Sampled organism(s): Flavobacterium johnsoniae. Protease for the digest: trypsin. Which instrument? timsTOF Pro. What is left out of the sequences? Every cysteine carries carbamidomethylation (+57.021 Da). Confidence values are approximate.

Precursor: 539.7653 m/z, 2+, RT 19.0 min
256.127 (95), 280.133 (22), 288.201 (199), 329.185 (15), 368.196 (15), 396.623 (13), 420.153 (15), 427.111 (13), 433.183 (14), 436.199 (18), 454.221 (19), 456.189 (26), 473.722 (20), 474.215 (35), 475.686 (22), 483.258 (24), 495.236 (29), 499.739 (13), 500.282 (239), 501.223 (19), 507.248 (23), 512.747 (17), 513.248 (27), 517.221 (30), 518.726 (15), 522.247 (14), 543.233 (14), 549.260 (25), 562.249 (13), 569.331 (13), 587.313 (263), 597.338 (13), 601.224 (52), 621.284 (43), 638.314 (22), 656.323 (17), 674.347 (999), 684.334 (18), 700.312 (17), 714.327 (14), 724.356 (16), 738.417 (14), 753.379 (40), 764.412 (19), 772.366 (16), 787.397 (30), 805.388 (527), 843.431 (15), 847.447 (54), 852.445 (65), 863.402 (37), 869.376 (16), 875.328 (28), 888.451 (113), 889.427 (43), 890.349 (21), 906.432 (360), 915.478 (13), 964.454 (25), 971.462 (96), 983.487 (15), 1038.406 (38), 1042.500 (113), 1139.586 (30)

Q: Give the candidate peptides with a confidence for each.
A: ATTMSSPDIR 99%

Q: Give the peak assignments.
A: 674.347 is y(6), 805.388 is y(7), 906.432 is y(8), 587.313 is y(5), 500.282 is y(4), 288.201 is y(2), 256.127 is b(3)-H2O, 495.236 is y(9)-H2O²⁺, 483.258 is y(4)-NH3

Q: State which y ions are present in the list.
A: y2, y4, y5, y6, y7 and y8.

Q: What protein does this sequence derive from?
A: UDP-N-acetylglucosamine 1-carboxyvinyltransferase (murA, A0A1M5KM26), residues 383 to 392.

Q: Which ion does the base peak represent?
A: The ion y(6) accounts for m/z 674.347: the last 6 residues (SSPDIR), charge 1+.